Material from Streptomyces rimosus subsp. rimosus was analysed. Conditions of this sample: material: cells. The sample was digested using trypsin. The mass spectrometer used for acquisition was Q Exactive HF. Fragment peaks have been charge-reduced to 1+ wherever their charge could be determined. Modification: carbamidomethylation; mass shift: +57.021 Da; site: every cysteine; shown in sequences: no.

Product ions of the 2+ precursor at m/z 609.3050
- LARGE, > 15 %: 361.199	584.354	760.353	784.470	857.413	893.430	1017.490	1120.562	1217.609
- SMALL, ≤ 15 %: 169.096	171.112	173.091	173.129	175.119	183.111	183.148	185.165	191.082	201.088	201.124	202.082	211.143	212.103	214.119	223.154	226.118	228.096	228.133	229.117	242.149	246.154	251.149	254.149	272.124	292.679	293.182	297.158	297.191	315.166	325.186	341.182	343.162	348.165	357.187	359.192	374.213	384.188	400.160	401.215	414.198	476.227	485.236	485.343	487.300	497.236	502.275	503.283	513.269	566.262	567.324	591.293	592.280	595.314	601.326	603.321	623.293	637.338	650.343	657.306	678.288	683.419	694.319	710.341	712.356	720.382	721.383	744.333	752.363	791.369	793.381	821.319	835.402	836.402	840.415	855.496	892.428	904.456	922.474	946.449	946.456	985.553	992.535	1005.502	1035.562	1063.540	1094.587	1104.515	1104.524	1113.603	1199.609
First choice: LSASVHFDWR [0.99]
PTMs: none
Elemental formula: C56H80N16O15
Mass error: -2.8 ppm
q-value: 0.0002
Protein match: Argininosuccinate lyase (argH, A0ABY3ZA43)
Neutral mass: 1216.595 Da
Matched peaks: a2 at 173.129, y1 at 175.119, b2-18 at 183.111, b2 at 201.124, b3-18 at 254.149, b4-18 at 341.182, b4 at 359.192, y2 at 361.199, int. HFD at 400.160, y3 at 476.227, a6 at 567.324, b6 at 595.314, y4 at 623.293, y5 at 760.353, b8 at 857.413, y7 at 946.456, y8 at 1017.490, y9 at 1104.524, precursor at 1217.609